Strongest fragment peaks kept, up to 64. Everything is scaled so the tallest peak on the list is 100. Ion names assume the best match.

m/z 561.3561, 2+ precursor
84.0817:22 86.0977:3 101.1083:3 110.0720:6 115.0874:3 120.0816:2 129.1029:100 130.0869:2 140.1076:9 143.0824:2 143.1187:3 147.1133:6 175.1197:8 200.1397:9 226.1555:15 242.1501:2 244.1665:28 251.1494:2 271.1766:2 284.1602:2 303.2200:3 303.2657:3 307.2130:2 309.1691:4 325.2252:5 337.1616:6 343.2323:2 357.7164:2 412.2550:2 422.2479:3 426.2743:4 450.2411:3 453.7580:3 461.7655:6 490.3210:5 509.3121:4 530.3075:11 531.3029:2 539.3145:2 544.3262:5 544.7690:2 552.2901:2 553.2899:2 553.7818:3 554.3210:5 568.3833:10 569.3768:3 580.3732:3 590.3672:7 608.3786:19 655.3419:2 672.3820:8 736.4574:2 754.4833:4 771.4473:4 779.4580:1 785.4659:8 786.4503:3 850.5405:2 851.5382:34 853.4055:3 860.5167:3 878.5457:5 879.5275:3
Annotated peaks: 84.0817 imm. K-NH3 | 101.1083 imm. K | 115.0874 a2 | 129.1029 y1-H2O | 130.0869 y1-NH3 | 143.0824 b2 | 147.1133 y1 | 226.1555 y2-H2O | 244.1665 y2 | 271.1766 b3 | 284.1602 internal-PSV | 325.2252 y3-H2O | 343.2323 y3 | 412.2550 internal-KPSV | 426.2743 y8++ | 490.3210 y9++ | 509.3121 internal-PSVPK | 568.3833 y5 | 608.3786 internal-PSVPKV | 754.4833 y7 | 851.5382 y8 | 878.5457 b9
Proposed sequence: AAKPSVPKVPK
Chance of being right: 99%
Modifications: none; Chemical formula: C52H92N14O13; Calculated monoisotopic mass: 1120.6968 Da; Precursor mass error: +0.7 ppm; Matched intensity: 63%; Backbone bonds with an ion: 7 of 10; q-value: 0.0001; Species: Homo sapiens; Neutral mass: 1120.698 Da

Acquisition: The sample is from Homo sapiens. The digesting enzyme was trypsin. The spectra come from Q Exactive HF, and fragmentation was by HCD.